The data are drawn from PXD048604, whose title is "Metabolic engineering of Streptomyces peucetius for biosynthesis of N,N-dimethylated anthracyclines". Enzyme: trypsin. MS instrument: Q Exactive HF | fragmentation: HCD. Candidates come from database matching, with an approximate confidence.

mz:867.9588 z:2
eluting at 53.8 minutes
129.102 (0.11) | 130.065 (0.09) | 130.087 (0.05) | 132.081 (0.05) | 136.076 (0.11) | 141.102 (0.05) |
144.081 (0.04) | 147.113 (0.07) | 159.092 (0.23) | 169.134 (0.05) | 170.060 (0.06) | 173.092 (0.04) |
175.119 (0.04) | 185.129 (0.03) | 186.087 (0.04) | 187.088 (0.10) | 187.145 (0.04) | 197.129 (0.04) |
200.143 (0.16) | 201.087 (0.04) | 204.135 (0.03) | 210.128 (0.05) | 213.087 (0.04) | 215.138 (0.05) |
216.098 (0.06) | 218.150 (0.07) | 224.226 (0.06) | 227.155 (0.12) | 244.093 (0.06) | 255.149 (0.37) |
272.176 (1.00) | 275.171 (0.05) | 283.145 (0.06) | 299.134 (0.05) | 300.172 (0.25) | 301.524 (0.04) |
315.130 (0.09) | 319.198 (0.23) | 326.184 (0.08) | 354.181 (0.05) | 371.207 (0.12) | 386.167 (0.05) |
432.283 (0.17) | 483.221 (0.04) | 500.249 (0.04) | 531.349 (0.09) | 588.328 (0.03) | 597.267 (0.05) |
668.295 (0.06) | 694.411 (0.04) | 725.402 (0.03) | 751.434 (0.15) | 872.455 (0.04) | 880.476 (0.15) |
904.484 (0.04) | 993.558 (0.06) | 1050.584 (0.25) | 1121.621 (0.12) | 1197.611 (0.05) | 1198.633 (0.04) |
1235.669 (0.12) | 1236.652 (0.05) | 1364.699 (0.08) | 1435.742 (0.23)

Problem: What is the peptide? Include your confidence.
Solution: WIAENAGLEGYVITAK - confident, 99%

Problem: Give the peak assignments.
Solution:
ion	m/z
a2	272.176
y10	1050.584
b2	300.172
y3	319.198
W immonium	159.092
y14	1435.742
y4	432.283
y8	880.476
y7	751.434
y12	1235.669
y11	1121.621
b3	371.207
y1-18	129.102
Y immonium	136.076
internal AEN	315.130
y5	531.349
y13	1364.699
y2	218.150
y1	147.113
internal EN	244.093
internal EN-28	216.098
y9	993.558
y1-17	130.087
internal IT	215.138
b5-17	597.267
internal AENA	386.167
internal IT-28	187.145
internal AE	201.087
internal TA	173.092
internal NA	186.087
internal IT-18	197.129
b4	500.249
y6	694.411
internal IA	185.129

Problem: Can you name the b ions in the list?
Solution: b2, b3 and b4.